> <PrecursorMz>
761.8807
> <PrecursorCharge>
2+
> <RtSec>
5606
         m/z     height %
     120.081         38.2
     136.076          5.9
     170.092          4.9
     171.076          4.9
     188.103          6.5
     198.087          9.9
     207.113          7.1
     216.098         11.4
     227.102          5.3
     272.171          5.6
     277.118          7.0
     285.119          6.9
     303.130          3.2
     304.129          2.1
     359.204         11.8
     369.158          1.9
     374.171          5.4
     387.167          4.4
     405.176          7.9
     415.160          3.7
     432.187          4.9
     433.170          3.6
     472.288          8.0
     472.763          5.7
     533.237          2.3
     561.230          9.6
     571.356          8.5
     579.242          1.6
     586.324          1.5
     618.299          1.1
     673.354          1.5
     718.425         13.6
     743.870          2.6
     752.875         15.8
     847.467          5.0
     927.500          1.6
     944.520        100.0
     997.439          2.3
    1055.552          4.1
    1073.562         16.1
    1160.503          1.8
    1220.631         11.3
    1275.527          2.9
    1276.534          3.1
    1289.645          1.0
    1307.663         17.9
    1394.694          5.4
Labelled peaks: 120.081 = immonium F, 188.103 = a2, 198.087 = b2-H2O, 216.098 = b2, 227.102 = int(EP), 272.171 = y2, 277.118 = int(FE), 285.119 = b3-H2O, 303.130 = b3, 359.204 = y3, 374.171 = int(FEP), 432.187 = b4-H2O, 433.170 = b4-NH3, 472.288 = y4, 472.763 = y8++, 561.230 = b5-H2O, 571.356 = y5, 579.242 = b5, 586.324 = int(PEFVI), 673.354 = int(PEFVIS), 718.425 = y6, 752.875 = precursor-H2O++, 847.467 = y7, 927.500 = y8-NH3, 944.520 = y8, 1055.552 = y9-H2O, 1073.562 = y9, 1220.631 = y10, 1289.645 = y11-H2O, 1307.663 = y11, 1394.694 = y12
Candidates, best first:
1. QSSFEPEFVISPR (prob. 0.99)
Elemental formula: C69H103N17O22; Monoisotopic mass: 1521.7464 Da; Share of listed intensity explained: 86%; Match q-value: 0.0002; From protein: RecQ-mediated genome instability protein 1 (RMI1, Q9H9A7); Location: 282-294; Taxon: Homo sapiens; Order taken from the database: P12-R13

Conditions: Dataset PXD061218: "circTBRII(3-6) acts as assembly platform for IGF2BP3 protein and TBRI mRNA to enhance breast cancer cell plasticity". The specimen is from Homo sapiens. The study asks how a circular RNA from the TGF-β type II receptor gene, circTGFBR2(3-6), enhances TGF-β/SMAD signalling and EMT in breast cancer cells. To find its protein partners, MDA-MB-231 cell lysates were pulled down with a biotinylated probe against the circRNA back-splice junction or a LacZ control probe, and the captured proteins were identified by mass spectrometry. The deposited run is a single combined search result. Conditions of this sample: strain: MDA-MB-231; material: cell lysate; extract: RNA pull-down with biotinylated antisense probe, on-bead tryptic digest. Cleavage enzyme: trypsin. Instrument: Orbitrap Exploris 480; fragmentation: HCD.